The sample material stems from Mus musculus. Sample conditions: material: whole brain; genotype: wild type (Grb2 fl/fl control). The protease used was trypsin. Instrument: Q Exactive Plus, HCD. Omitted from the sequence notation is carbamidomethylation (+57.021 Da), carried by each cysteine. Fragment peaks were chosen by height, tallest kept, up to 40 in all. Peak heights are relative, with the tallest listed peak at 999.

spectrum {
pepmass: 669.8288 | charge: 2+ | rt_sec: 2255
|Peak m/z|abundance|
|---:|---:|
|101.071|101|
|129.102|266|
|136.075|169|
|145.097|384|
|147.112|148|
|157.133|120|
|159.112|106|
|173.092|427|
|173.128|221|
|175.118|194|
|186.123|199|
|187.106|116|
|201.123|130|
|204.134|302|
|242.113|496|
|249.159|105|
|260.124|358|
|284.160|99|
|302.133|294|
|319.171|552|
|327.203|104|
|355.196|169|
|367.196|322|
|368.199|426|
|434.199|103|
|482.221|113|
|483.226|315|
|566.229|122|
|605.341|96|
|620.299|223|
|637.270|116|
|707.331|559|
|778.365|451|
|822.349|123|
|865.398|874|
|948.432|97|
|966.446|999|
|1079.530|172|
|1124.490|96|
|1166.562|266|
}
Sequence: TASLTSASSVDGSR
Match probability: 0.99
Competing matches: n/a
PTMs: none | Molecular formula: C52H91N17O24 | Precursor error: +0.6 ppm | Matched intensity: 68% | Cleavages seen: 10 of 13 | Protein's organism: Mus musculus | Precursor neutral mass: 1337.643 Da
Interpreted peaks:
| m/z | ion |
|---|---|
| 175.118 | y1 |
| 319.171 | y3 |
| 434.199 | y4 |
| 620.299 | y6 |
| 707.331 | y7 |
| 778.365 | y8 |
| 865.398 | y9 |
| 966.446 | y10 |
| 1079.530 | y11 |
| 1166.562 | y12 |
| 173.092 | b2 |
| 260.124 | b3 |
| 948.432 | y10-H2O |
| 242.113 | b3-H2O |
| 355.196 | b4-H2O |
| 145.097 | a2 |
| 159.112 | SV-CO internal |
| 173.128 | SL-CO internal |
| 187.106 | SV internal |
| 201.123 | SL internal |
| 302.133 | SVD internal |